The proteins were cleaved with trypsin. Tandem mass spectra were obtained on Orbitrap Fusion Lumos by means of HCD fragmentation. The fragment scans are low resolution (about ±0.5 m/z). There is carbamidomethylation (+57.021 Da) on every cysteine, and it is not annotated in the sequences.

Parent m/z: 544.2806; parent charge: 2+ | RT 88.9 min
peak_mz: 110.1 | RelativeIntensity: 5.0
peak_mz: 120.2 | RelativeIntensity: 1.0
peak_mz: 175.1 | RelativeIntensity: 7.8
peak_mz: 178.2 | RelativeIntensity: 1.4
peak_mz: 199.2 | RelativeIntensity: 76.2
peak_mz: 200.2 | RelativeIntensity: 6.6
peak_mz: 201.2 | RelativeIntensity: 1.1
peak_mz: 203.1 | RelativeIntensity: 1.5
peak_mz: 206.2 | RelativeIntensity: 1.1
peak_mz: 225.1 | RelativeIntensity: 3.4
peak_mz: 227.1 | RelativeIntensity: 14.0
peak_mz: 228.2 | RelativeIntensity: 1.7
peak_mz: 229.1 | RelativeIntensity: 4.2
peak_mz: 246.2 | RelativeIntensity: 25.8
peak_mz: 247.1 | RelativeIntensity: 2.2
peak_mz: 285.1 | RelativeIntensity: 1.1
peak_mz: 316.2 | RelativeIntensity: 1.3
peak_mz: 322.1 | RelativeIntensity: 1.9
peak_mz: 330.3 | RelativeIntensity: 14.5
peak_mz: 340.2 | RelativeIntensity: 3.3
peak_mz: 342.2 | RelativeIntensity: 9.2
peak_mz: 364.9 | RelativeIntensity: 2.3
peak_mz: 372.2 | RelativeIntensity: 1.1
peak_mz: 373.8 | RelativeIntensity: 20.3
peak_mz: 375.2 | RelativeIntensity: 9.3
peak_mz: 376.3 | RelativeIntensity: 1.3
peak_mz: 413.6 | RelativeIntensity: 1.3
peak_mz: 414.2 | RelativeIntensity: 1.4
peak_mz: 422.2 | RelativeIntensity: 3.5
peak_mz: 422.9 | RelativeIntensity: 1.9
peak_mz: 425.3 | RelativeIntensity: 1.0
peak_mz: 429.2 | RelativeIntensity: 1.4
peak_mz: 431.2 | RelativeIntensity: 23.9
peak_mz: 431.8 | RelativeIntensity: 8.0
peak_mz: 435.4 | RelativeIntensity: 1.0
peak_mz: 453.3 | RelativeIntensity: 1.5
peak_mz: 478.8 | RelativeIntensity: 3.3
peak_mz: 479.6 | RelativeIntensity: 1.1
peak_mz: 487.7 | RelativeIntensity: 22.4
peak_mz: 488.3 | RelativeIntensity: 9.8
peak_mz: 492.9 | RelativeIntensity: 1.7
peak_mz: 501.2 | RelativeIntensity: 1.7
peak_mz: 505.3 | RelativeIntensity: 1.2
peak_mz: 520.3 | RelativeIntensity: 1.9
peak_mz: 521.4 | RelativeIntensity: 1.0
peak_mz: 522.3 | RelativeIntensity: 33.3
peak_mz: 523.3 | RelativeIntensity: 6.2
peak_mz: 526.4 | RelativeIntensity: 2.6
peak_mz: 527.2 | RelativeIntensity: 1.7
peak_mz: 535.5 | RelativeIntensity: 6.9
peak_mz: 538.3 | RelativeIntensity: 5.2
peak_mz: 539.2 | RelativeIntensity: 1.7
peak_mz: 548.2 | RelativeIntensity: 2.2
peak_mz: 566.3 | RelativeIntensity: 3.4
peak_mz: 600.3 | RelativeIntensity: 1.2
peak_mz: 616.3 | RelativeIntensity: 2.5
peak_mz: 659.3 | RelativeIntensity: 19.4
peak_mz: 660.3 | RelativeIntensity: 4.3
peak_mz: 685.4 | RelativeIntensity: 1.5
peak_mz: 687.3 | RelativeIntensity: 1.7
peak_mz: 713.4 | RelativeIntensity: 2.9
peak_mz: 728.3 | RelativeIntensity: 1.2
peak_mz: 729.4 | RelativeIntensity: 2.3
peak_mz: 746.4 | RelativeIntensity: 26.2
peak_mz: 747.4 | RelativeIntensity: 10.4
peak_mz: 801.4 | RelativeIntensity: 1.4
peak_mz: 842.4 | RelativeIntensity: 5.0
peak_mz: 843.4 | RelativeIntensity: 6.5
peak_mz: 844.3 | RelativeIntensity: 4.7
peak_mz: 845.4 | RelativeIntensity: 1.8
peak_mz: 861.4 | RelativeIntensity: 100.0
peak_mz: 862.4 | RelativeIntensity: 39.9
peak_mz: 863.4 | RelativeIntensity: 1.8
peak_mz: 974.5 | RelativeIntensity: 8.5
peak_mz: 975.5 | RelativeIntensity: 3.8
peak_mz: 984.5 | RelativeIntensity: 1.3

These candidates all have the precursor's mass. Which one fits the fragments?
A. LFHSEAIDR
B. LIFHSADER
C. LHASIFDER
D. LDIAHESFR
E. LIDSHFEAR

Result: E, LIDSHFEAR. Series b and y, matched ions: 5 for A, 7 for B, 7 for C, 11 for D and 18 for E.

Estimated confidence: 99%
Fragment annotation: imm H 110.1, y1 175.1, a2 199.2, b2 227.1, y2-NH3 229.1, y2 246.2, y5(2+) 330.3, b3 342.2, y6(2+) 373.8, y3 375.2, y3 isotope 376.3, y7(2+) 431.2, y8-H2O(2+) 478.8, y8(2+) 487.7, y4 522.3, y4 isotope 523.3, precursor-H2O(2+) 535.5, a5 538.3, b5 566.3, y5 659.3, y5 isotope 660.3, b6 713.4, y6-NH3 729.4, y6 746.4, y6 isotope 747.4, b7 842.4, y7-H2O 843.4, y7 861.4, y7 isotope 862.4, y8 974.5, y8 isotope 975.5